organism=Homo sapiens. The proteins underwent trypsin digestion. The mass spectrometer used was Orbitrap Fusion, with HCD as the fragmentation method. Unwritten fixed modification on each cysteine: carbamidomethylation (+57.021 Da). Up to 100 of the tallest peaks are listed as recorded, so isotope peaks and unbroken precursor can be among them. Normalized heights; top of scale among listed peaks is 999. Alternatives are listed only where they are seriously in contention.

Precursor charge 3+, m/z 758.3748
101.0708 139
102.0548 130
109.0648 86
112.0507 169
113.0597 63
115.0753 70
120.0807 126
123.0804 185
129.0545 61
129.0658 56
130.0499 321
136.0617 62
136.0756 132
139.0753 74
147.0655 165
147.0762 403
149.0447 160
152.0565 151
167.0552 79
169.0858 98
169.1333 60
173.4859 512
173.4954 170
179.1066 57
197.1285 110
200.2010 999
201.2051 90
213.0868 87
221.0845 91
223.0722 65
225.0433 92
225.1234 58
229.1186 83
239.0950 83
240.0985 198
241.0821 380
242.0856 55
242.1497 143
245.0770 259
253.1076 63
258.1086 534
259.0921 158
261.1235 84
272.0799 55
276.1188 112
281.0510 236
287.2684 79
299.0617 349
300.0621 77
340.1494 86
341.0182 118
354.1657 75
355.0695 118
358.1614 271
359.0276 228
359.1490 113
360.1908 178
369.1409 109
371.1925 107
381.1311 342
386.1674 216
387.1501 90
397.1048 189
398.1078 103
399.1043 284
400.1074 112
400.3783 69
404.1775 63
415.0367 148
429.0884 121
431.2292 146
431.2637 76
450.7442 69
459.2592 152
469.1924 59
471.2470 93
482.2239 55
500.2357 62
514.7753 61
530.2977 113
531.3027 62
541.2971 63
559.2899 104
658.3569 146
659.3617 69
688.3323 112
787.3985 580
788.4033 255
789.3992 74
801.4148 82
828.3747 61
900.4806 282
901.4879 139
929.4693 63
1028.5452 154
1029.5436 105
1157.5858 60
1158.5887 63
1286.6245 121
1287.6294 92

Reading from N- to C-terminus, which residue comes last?
The residue is glutamine (Q).

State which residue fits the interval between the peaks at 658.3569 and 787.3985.
The residue matching the gap of 129.0416 is glutamate (E), residue mass 129.0426.

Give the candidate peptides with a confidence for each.
VPYVAQEIQEEIDELLQEQ
Certainty: 0.99

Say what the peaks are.
* 147.0762 = y1
* 276.1188 = y2
* 404.1775 = y3
* 197.1285 = b2
* 360.1908 = b3
* 459.2592 = b4
* 530.2977 = b5
* 658.3569 = b6
* 787.3985 = b7
* 900.4806 = b8
* 1028.5452 = b9
* 1157.5858 = b10
* 1286.6245 = b11
* 129.0658 = y1-18
* 130.0499 = y1-17
* 258.1086 = y2-18
* 259.0921 = y2-17
* 386.1674 = y3-18
* 387.1501 = y3-17
* 500.2357 = y4-17
* 169.1333 = a2
* 431.2637 = a4
* 340.1494 = int EID-18
* 358.1614 = int EID
* 371.1925 = int QEI
* 431.2292 = int PYVA
* 471.2470 = int IDEL
* 559.2899 = int PYVAQ
* 688.3323 = int PYVAQE
* 101.0708 = Q immonium
* 102.0548 = E immonium
* 136.0756 = Y immonium
* 531.3027 = b5 M+1
* 659.3617 = b6 M+1
* 788.4033 = b7 M+1
* 901.4879 = b8 M+1
* 1029.5436 = b9 M+1
* 1158.5887 = b10 M+1
* 1287.6294 = b11 M+1

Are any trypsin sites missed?
Missed sites: 0.